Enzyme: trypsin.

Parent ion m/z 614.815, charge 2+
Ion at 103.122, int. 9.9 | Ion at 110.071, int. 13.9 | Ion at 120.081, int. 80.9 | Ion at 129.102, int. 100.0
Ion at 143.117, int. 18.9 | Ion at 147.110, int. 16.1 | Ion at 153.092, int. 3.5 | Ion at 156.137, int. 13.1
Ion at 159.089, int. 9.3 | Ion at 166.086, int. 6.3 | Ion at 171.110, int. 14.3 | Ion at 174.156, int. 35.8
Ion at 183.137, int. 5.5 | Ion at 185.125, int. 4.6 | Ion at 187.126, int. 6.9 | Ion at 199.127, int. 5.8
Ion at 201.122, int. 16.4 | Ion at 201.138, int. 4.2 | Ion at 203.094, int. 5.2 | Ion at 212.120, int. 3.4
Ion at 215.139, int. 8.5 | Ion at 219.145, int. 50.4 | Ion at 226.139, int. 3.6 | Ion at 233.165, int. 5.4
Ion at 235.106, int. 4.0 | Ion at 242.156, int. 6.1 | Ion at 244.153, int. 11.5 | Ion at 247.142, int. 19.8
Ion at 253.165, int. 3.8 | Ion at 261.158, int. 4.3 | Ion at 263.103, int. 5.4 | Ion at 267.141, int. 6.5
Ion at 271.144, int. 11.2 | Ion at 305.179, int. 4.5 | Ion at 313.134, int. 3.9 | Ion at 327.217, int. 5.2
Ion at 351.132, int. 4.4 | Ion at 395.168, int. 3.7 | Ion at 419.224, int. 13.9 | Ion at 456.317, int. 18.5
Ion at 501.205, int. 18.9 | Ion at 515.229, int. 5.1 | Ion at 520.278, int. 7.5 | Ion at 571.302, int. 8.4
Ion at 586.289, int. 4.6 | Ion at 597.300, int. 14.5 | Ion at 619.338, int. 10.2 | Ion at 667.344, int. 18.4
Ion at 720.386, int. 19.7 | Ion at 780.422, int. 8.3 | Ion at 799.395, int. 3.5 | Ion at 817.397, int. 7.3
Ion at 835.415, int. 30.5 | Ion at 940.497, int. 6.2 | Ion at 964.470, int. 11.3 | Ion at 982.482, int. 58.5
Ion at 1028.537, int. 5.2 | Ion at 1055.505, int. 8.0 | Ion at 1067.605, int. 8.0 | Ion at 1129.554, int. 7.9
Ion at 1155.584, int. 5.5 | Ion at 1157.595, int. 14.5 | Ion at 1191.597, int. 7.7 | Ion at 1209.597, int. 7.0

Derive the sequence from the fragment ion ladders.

Since the precursor at m/z 614.815 has charge 2+, its neutral mass is 1227.615 Da.

The y series is read from the C-terminus and starts from water plus a proton (19.018):
y1 147.110: +128.092 = K
y3 305.179: +158.069 = a gap (could be A + S, or G + T, in either order)
y4 419.224: +114.045 = N
y6 619.338: +200.114 = a gap (could be L/I + S, or T + V, in either order)
y7 720.386: +101.048 = T
y8 835.415: +115.029 = D
y9 982.482: +147.067 = F
y10 1129.554: +147.072 = F
Final y -> MH+: 99.07 = V

Together the steps give VFFDT<gap 200.114>N<gap 158.069>K, with each open stretch written as its mass.

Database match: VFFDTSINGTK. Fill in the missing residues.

The gap of 200.114 is SI, calculated 200.116.
The gap of 158.069 is GT, calculated 158.069.
Calculated mass 1227.614 Da; observed 1227.615 Da.

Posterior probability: 99%
Peak assignments: 129.10 [y1-H2O], 120.08 [Imm-F], 982.48 [y9], 219.15 [a2], 835.42 [y8], 247.14 [b2], 720.39 [y7], 147.11 [y1], 419.22 [y4], 964.47 [y9-H2O], 619.34 [y6], 1129.55 [y10], 817.40 [y8-H2O], 305.18 [y3]